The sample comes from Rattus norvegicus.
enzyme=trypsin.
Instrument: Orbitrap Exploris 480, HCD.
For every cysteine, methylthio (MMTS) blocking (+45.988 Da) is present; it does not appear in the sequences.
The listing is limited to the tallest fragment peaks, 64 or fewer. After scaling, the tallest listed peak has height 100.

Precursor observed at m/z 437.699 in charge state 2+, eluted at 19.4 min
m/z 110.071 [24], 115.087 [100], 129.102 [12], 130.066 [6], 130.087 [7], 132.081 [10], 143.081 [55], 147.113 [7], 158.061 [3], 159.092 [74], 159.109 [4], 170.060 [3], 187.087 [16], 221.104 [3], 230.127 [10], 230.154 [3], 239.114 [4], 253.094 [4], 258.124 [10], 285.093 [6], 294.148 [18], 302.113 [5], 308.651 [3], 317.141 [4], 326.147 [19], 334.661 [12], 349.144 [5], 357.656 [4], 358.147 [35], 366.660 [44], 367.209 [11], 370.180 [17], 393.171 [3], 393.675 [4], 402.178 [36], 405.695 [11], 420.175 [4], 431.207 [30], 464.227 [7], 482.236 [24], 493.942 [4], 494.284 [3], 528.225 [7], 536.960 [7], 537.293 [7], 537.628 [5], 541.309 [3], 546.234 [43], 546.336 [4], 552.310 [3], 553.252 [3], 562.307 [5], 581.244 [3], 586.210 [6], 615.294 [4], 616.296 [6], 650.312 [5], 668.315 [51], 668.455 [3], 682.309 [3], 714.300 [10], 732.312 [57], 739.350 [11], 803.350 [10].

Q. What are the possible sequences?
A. AAWDHM(ox)K (high)

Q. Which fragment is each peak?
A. 110.071 Imm-H, 115.087 a2, 129.102 y1-18, 130.087 y1-17, 143.081 b2, 147.113 y1, 159.092 Imm-W, 230.127 internal AW-28, 253.094 internal DH, 258.124 internal AW, 294.148 y2, 302.113 internal WD, 334.661 y5-64(2+), 357.656 y5-18(2+), 358.147 y5-17(2+), 366.660 y5(2+), 367.209 y3-64, 370.180 y6-64(2+), 393.171 y6-18(2+), 402.178 y6(2+), 405.695 precursor-64(2+), 431.207 y3, 482.236 y4-64, 528.225 y4-18, 546.234 y4, 553.252 a5, 581.244 b5, 586.210 internal WDHM(ox), 668.315 y5-64, 714.300 y5-18, 732.312 y5, 739.350 y6-64, 803.350 y6

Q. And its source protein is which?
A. Peroxisomal multifunctional enzyme type 2 (Hsd17b4, P97852), residues 133 to 139.

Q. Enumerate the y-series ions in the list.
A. y1, y2, y3, y4, y5 and y6.

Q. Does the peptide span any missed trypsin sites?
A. Missed cleavages: none.